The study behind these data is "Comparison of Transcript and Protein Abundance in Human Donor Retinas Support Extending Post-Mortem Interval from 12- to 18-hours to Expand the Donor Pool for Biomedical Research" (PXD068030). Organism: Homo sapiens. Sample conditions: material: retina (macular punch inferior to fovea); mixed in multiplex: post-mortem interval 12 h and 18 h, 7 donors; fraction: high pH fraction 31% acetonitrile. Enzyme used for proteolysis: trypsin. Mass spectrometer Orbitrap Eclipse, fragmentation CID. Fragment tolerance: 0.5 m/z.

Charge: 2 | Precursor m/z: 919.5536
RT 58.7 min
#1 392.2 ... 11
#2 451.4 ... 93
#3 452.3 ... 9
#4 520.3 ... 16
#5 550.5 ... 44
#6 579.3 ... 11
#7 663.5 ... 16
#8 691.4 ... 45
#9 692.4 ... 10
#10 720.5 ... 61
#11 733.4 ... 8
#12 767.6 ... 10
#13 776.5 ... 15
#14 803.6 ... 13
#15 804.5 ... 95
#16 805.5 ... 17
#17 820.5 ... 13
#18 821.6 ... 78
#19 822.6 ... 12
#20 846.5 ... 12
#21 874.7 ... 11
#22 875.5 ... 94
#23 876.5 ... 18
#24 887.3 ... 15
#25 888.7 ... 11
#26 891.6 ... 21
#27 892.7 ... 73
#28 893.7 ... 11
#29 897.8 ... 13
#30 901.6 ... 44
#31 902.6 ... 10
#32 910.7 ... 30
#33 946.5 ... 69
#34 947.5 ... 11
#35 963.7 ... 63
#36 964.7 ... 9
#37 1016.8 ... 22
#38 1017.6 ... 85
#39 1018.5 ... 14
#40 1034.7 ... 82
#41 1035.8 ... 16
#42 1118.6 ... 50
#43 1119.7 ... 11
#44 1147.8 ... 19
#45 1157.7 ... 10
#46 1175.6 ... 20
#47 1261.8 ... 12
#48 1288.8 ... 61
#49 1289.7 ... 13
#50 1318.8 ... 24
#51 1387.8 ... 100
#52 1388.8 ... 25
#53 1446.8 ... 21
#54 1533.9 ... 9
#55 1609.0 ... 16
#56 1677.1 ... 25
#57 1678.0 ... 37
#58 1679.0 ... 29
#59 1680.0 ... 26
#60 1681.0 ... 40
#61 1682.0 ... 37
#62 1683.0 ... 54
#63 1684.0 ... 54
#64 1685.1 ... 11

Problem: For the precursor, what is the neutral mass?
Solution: 1837.093 Da, obtained as 2 × (m/z − 1.00728).

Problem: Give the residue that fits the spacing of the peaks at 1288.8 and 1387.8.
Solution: A difference of 99.0 is observed; it matches valine (V), residue mass 99.1.

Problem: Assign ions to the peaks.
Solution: 451.4 is y1+, 550.5 is y2+, 663.5 is y3+, 720.5 is y4+, 821.6 is y5+, 892.7 is y6+, 963.7 is y7+, 1034.7 is y8+, 1147.8 is y9+, 1261.8 is y10+, 1318.8 is y11+, 1446.8 is y13+, 392.2 is b1+, 520.3 is b3+, 691.4 is b5+, 804.5 is b6+, 875.5 is b7+, 946.5 is b8+, 1017.6 is b9+, 1118.6 is b10+, 1175.6 is b11+, 1288.8 is b12+, 1387.8 is b13+, 803.6 is y5-H2O+, 874.7 is y6-H2O+, 1016.8 is y8-H2O+, 1157.7 is b11-H2O+, 776.5 is a6+, 910.7 is prec-H2O++, 452.3 is y1+ 13C, 692.4 is b5+ 13C, 805.5 is b6+ 13C, 822.6 is y5+ 13C, 876.5 is b7+ 13C, 893.7 is y6+ 13C, 947.5 is b8+ 13C, 964.7 is y7+ 13C, 1018.5 is b9+ 13C, 1035.8 is y8+ 13C, 1119.7 is b10+ 13C, 1289.7 is b12+ 13C, 1388.8 is b13+ 13C

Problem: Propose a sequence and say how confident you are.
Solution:
#1 [TMTpro]-SGAGNIAAATGLVK[TMTpro] | 99%

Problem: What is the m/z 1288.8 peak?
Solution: The m/z 1288.8 peak is b12+, meaning the first 12 residues (SGAGNIAAATGL), charge 1+.

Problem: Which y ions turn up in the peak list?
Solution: y1, y2, y3, y4, y5, y6, y7, y8, y9, y10, y11 and y13.